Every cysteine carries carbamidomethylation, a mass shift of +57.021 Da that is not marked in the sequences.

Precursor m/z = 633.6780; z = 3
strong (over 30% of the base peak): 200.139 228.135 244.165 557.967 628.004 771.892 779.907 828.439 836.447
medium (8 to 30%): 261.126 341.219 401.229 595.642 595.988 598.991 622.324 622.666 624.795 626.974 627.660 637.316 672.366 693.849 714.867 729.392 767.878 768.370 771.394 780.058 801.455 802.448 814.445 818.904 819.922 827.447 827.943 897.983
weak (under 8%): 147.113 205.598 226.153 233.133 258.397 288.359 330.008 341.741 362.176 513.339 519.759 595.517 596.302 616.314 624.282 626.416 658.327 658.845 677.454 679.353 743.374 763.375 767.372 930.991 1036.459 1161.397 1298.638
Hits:
  NLLTNHSNQNHLVGIPK: 0.99
Formula: C82H135N27O25 | Calculated monoisotopic mass: 1898.0122 Da | Error: -0.0 ppm | Bond coverage: 10 of 16
Ions assigned:
ion	m/z
y1	147.11
a2	200.14
y2-H2O	226.15
b2	228.14
y2	244.17
b3	341.22
y5	513.34
y15 3+	557.97
y6	626.42
prec-NH3 3+	628.00
b11 2+	637.32
y12 2+	672.37
b12 2+	693.85
y13 2+	729.39
b13 2+	743.37
b7-NH3	763.38
y14-NH3 2+	771.39
b14 2+	771.89
y14 2+	779.91
b15-NH3 2+	819.92
y15-H2O 2+	827.45
y15-NH3 2+	827.94
b15 2+	828.44
y15 2+	836.45

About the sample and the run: Conditions of this sample: run type: standard. Fragmentation = HCD. These are synthetic peptides, not a digest.